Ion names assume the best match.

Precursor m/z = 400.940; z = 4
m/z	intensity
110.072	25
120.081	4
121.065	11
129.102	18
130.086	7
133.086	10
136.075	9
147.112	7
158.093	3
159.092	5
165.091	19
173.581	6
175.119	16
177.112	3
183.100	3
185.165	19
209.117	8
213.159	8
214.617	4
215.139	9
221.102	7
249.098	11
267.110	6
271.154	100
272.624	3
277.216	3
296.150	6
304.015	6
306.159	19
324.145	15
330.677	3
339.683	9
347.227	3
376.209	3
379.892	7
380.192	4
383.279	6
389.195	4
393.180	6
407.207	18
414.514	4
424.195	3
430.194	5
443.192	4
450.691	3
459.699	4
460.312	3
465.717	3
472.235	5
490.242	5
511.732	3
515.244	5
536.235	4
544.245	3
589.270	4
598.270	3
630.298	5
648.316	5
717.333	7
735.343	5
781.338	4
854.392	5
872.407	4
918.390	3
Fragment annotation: 175.12 (y1); 306.16 (y2); 407.21 (y3); 213.16 (b2); 158.09 (y1-NH3); 389.20 (y3-H2O); 490.24 (y4-CH4SO); 536.24 (y4-H2O); 648.32 (y6-CH4SO); 735.34 (y7-CH4SO); 781.34 (y7-H2O); 872.41 (y8-CH4SO); 918.39 (y8-H2O); 459.70 (y8-H2O 2+); 515.24 (b9-H2O 2+); 185.17 (a2); 380.19 (int. LEH); 110.07 (imm. H); 159.09 (imm. W)
Putative peptide: VLEHWHSGTM(ox)TMR
Confidence: highly likely, 90%
Mods: oxidation on M10 | Molecular formula: C68H105N21O20S2 | Monoisotopic mass: 1599.7286 Da | Matched intensity: 30% | Cleavages seen: 4 of 12 | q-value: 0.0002 | Protein match: Nitrate reductase (napA, A0AAI8QH72) | Position in protein: 830-842

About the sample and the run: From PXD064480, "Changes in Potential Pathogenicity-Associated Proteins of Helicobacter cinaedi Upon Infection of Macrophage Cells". Sample species: Helicobacter cinaedi CCUG 18818 = ATCC BAA-847. Bacterial cells lysed in SDS/urea, reduced with DTT, alkylated with iodoacetamide, trypsin digested, StageTip desalted; nanoLC on 50 cm C18 column, Q Exactive HF-X DDA top-15 HCD; Mascot and X! Tandem search. The sample: strain: ATCC BAA-847. enzyme=trypsin.